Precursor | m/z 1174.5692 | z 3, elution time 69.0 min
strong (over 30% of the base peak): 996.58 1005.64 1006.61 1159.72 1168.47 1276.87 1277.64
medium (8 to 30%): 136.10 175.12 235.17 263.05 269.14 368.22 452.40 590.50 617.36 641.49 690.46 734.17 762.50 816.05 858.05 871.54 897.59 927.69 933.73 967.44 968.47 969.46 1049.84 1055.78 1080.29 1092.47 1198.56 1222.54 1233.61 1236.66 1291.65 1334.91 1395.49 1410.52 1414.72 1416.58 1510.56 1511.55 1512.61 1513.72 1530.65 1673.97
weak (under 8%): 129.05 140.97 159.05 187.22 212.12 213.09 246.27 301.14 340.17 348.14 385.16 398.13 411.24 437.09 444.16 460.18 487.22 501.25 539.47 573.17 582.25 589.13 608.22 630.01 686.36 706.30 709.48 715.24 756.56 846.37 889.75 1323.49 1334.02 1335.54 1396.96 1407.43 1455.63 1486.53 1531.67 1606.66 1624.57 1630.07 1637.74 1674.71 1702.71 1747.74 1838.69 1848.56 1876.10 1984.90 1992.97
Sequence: SGETQAVDKTDTIAIPNGVITSSSGYITNGYM[+15.9949]SK [90%]
PTMs: oxidation on M32 | Mass error: -0.6 ppm | Matched intensity: 38% | Bond coverage: 12 of 33 | Protein: FMR1-interacting protein NUFIP2 (Nufip2, Q5F2E7) | Precursor neutral mass: 3520.686 Da | Order not shown by the fragments: S1-Q5, A6-T12, I13-A14, P16-N17, G18-I20, S24-G25, Y26-T28, G30-K34
Assignments:
129.05 → y1-H2O
136.10 → imm(Y)
301.14 → y5(2+)
617.36 → b12(2+)
709.48 → b14(2+)
715.24 → y6
756.56 → y14(2+)
871.54 → b17(2+)
996.58 → y19(2+)
1005.64 → b20(2+)
1092.47 → y9
1168.47 → precursor-H2O(3+)
1233.61 → b12
1236.66 → y11
1323.49 → y12
1395.49 → b28-H2O(2+)
1410.52 → y13
1510.56 → y29(2+)
1511.55 → y14
1512.61 → y14 M+1
1530.65 → b15
1531.67 → b15 M+1
1606.66 → y15-H2O
1992.97 → b20-H2O

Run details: Digestion enzyme: trypsin. Tandem mass spectra were obtained on Orbitrap Fusion by means of HCD fragmentation. Fragment m/z values are accurate only to about 0.5.